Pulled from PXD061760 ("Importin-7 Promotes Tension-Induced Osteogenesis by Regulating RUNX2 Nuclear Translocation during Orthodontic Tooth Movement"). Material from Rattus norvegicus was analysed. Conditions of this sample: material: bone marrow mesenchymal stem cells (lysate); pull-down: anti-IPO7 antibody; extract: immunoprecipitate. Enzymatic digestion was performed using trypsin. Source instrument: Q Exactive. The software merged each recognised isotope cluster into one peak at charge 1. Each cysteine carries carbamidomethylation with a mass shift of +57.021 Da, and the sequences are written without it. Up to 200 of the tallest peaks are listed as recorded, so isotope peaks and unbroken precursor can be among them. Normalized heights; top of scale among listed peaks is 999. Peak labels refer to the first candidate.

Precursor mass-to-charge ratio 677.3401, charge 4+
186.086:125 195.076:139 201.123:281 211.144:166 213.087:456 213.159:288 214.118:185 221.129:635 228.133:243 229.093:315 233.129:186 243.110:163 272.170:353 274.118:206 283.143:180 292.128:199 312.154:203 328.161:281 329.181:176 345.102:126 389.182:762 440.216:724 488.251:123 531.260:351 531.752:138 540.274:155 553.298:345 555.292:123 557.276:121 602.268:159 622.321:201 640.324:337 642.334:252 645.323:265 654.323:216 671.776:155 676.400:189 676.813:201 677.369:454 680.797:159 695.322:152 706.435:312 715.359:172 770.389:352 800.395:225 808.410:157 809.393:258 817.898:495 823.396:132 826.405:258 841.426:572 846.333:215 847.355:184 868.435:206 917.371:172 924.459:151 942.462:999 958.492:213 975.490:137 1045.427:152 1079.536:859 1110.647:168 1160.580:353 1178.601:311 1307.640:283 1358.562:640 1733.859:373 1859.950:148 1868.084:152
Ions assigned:
y8	942.462
y9	1079.536
b4	440.216
y7	841.426
y14++	817.898
b2	213.087
y15	1733.859
y10-H2O	1160.580
y6	770.389
y9-H2O++	531.260
b5	553.298
b6	640.324
int. NN	229.093
y10	1178.601
y11	1307.640
int. IS	201.123
int. VNN	328.161
y11-H2O++	645.323
b7-NH3	809.393
b7	826.405
y5	642.334
int. VQ	228.133
y11++	654.323
int. SW	274.118
b3	312.154
b6-H2O	622.321
int. VN	214.118
int. QIS	329.181
b7-H2O	808.410
y9++	540.274
y8-H2O	924.459
b2-H2O	195.076
y9-NH3++	531.752
Candidates, best first:
1. PDVQISWFVNNVEVHTAQTQTHR - 99%
PTMs: none
Chemical formula: C119H180N36O37
Matched intensity: 57%
Bonds covered: 15 of 22
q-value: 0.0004
Observed mass: 2705.331 Da